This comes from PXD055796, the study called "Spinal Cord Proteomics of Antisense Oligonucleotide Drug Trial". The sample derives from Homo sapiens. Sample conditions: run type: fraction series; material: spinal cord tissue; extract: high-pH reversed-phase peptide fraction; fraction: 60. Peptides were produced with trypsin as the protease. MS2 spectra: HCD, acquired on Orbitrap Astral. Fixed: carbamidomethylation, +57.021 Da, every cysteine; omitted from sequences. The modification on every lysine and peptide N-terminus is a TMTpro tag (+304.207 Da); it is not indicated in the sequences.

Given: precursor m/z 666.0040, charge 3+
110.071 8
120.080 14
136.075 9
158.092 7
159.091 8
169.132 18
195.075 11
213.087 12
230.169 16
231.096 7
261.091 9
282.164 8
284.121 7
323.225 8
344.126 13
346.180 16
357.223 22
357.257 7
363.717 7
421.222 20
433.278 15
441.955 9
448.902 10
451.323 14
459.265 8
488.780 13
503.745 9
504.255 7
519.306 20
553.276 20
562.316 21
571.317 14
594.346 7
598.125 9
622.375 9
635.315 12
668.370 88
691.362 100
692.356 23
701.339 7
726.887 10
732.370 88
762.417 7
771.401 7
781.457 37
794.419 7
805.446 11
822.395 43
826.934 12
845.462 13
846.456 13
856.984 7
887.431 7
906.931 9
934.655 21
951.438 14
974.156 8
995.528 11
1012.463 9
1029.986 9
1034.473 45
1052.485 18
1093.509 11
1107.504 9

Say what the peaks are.
y3 +VM[Oxidation]R = 421.222, y5 +VD = 635.315, y6 +P = 732.370, y7 +I = 845.462, b2 +GA = 433.278, b3 +E = 562.316, b4 +E = 691.362, b5 +M = 822.395, b6 +E = 951.438, b7 +T = 1052.485, y1-NH3 = 158.092, y3-CH4SO = 357.223, y5-CH4SO = 571.317, y6-CH4SO = 668.370, y7-CH4SO = 781.457, b7-H2O = 1034.473

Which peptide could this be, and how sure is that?
GAEEMETVIPVDVM[Oxidation]R - 0.99

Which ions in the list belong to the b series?
b2, b3, b4, b5, b6 and b7.